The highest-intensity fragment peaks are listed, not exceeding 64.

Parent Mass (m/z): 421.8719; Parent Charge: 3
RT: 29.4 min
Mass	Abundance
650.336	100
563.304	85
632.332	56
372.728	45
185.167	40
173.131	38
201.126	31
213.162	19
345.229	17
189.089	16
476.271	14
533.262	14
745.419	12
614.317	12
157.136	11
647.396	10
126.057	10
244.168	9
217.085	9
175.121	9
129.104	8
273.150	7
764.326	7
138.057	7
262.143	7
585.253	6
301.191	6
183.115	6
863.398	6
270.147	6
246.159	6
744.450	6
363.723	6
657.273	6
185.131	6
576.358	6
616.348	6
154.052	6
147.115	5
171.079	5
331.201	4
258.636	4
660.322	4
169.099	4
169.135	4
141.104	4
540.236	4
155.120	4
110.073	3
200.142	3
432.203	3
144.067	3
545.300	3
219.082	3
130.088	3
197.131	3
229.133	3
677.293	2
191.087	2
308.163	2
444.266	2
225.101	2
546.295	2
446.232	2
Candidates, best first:
1) SEAIVSHYDDK, probability 0.90
Precursor mass error: +12.6 ppm | Matched intensity: 10% | Backbone bonds with an ion: 8 of 10 | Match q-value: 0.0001 | Observed mass: 1262.594 Da | Order taken from the database: S1-E2, A3-I4
Peaks accounted for:
| m/z | ion |
|---|---|
| 110.07 | imm. H |
| 129.10 | y1-H2O |
| 130.09 | y1-NH3 |
| 147.12 | y1 |
| 189.09 | y3(2+) |
| 217.09 | b2 |
| 262.14 | y2 |
| 432.20 | y7(2+) |
| 540.24 | y4 |
| 677.29 | y5 |
| 764.33 | y6 |
| 863.40 | y7 |
Looks chimeric with: VPAFKPGK (2+), giving b2 197.13, y3 301.19, y5 576.36, y6 647.40, y7 744.45

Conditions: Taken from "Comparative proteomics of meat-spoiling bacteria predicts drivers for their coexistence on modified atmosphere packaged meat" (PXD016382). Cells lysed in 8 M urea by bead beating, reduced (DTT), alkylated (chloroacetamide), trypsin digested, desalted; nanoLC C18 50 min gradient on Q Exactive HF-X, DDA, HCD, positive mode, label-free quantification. The proteins underwent trypsin digestion. Instrument: Q Exactive HF-X (fragmentation by HCD).